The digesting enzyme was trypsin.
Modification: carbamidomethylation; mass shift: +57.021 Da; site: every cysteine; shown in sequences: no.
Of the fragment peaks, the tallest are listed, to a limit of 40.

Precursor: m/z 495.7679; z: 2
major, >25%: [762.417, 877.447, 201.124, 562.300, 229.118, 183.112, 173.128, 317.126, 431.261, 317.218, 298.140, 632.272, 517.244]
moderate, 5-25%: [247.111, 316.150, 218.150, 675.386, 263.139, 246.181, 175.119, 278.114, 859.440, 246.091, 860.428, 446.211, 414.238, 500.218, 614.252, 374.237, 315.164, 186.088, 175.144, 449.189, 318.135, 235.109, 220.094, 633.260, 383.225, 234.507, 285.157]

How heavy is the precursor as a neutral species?
It is 989.521 Da, since (m/z − 1.00728) × 2 gives that value.

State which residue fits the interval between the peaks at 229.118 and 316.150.
The gap amounts to 87.032; the matching residue is serine (S) at residue mass 87.032.

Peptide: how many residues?
The peptide has 9 residues.

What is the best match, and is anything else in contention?
IDSLMNAVK (confidence 99%)

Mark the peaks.
762.417	y7
877.447	y8
201.124	a2
562.300	y5
229.118	b2
317.126	internal-MNA
431.261	y4
317.218	y3
298.140	b3-H2O
316.150	b3
675.386	y6
246.181	y2
859.440	y8-H2O
246.091	internal-MN
414.238	y4-NH3
186.088	internal-NA
285.157	internal-NAV

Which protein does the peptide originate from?
Outer dense fiber protein 2 (ODF2, A0A8U0MWD3, Mustela putorius), residues 210 to 218.

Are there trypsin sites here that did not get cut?
The peptide contains none.

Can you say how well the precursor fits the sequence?
m/z (calc) = 495.7681; error = -0.3 ppm.

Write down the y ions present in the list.
y2, y3, y4, y5, y6, y7 and y8.